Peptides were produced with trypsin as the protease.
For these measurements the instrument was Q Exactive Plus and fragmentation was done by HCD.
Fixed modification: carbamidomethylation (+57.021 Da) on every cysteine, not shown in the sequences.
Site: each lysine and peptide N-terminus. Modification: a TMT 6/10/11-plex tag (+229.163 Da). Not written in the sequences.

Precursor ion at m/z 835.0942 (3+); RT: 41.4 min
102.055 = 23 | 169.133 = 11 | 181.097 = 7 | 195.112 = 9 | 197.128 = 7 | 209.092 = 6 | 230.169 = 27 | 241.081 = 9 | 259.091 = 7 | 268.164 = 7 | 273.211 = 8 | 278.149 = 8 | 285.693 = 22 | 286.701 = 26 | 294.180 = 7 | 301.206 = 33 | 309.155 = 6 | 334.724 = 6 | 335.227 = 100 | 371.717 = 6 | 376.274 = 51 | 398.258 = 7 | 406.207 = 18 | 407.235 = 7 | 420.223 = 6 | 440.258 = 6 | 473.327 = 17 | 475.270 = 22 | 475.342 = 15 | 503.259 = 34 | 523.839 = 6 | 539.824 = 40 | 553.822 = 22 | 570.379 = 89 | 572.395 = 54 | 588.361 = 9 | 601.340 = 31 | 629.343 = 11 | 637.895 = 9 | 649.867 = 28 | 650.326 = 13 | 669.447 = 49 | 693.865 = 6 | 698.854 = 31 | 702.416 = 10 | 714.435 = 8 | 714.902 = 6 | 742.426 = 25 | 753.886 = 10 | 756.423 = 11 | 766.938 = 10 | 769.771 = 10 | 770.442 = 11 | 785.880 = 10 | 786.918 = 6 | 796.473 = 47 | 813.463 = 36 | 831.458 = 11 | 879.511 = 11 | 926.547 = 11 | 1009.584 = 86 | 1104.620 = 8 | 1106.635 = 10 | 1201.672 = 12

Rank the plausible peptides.
GSTPGLALT(ph)PPPQT(ph)PEPPK (99%)

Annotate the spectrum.
570.379 = y3; 1009.584 = b9-H3PO4; 376.274 = y1; 796.473 = y5; 813.463 = b7; 601.340 = y9-H3PO4++; 698.854 = y10++; 649.867 = y10-H3PO4++; 230.169 = cleaved tag; 742.426 = b6; 102.055 = E immonium; 285.693 = y3++; 475.270 = b3; 473.327 = y2; 650.326 = y9++; 1201.672 = y9-H3PO4; 926.547 = b8; 879.511 = y6-H3PO4; 629.343 = b5; 1106.635 = b10-H3PO4; 195.112 = int(PP); 1104.620 = y8-H3PO4; 714.435 = a6; 268.164 = int(PGL); 420.223 = int(PPPQ); 440.258 = y6-H3PO4++